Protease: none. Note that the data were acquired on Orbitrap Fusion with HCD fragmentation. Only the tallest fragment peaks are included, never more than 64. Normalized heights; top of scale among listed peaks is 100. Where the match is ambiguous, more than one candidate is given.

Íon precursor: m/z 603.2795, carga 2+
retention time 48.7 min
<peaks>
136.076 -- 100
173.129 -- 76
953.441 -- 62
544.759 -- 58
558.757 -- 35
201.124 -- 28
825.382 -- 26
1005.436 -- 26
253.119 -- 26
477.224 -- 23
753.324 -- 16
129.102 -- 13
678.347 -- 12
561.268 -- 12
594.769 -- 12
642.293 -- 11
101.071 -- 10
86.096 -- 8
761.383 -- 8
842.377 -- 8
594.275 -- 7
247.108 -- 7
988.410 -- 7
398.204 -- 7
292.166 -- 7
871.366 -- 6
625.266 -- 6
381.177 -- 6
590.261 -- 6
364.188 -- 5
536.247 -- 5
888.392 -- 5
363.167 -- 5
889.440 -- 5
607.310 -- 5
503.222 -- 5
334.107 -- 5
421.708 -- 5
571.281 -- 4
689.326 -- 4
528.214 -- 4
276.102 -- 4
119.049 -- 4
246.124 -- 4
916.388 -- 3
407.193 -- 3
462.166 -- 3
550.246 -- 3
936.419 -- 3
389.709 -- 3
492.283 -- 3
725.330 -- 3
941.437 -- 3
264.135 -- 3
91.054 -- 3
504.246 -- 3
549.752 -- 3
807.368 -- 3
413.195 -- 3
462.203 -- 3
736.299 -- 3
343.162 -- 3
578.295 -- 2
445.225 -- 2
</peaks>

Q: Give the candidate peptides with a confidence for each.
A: SLYKDAM[Oxidation]QYA - 99%

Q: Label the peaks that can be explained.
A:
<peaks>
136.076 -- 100 imm. Y
173.129 -- 76 a2
953.441 -- 62 b8
544.759 -- 58 unknown
558.757 -- 35 b9^2
201.124 -- 28 b2
825.382 -- 26 b7
1005.436 -- 26 y8
253.119 -- 26 y2
477.224 -- 23 b8^2
753.324 -- 16 unknown
129.102 -- 13 unknown
678.347 -- 12 b6
561.268 -- 12 unknown
594.769 -- 12 parent-NH3^2
642.293 -- 11 unknown
101.071 -- 10 imm. Q
86.096 -- 8 imm. L/I
761.383 -- 8 b7-CH4SO
842.377 -- 8 y7
594.275 -- 7 parent-H2O^2
247.108 -- 7 unknown
988.410 -- 7 y8-NH3
398.204 -- 7 unknown
292.166 -- 7 int. YK
871.366 -- 6 unknown
625.266 -- 6 unknown
381.177 -- 6 y3
590.261 -- 6 unknown
364.188 -- 5 b3
536.247 -- 5 unknown
888.392 -- 5 unknown
363.167 -- 5 y3-H2O
889.440 -- 5 b8-CH4SO
607.310 -- 5 b5
503.222 -- 5 y8^2
334.107 -- 5 int. DAM[Oxidation]
421.708 -- 5 unknown
571.281 -- 4 parent-CH4SO^2
689.326 -- 4 unknown
528.214 -- 4 y4
276.102 -- 4 int. M[Oxidation]Q
119.049 -- 4 unknown
246.124 -- 4 unknown
916.388 -- 3 unknown
407.193 -- 3 int. YKD
462.166 -- 3 int. DAM[Oxidation]Q
550.246 -- 3 b9-NH3^2
936.419 -- 3 b8-NH3
389.709 -- 3 unknown
492.283 -- 3 b4
725.330 -- 3 unknown
941.437 -- 3 y8-CH4SO
264.135 -- 3 unknown
91.054 -- 3 unknown
504.246 -- 3 unknown
549.752 -- 3 b9-H2O^2
807.368 -- 3 b7-H2O
413.195 -- 3 b7^2
462.203 -- 3 int. KDAM[Oxidation]
736.299 -- 3 unknown
343.162 -- 3 unknown
578.295 -- 2 unknown
445.225 -- 2 unknown
</peaks>

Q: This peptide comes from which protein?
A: Clathrin heavy chain 1 (CLTC, Q00610), residues 1532 to 1541.

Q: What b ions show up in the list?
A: b2, b3, b4, b5, b6, b7, b8 and b9.